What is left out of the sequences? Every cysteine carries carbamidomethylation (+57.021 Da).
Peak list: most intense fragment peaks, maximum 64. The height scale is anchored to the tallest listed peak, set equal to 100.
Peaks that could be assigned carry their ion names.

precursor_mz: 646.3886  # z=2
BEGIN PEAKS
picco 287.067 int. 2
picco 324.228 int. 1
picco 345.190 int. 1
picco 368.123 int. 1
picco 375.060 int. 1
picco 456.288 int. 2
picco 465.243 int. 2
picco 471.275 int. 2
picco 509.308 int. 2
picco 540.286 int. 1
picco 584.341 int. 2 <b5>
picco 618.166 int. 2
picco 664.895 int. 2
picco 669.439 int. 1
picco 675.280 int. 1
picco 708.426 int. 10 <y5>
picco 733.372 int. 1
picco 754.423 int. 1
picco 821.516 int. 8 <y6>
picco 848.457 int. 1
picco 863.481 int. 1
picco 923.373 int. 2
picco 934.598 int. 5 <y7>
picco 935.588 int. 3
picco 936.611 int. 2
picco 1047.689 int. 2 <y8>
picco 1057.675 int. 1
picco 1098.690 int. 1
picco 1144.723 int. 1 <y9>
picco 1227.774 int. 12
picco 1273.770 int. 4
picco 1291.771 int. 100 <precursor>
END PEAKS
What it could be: {"M[+15.9949]PILISK[+86.0368]IFK": "55%", "M[+15.9949]PILISKIFK[+86.0368]": "35%"}
Observed mass: 1290.763 Da

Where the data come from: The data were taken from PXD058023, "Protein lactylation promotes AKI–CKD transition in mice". The specimen is from Mus musculus. Conditions of this sample: material: kidney. Digestion was done with trypsin. The instrument was timsTOF Pro. Multiply charged fragments may be listed at their singly charged m/z, since the data were charge-deconvoluted.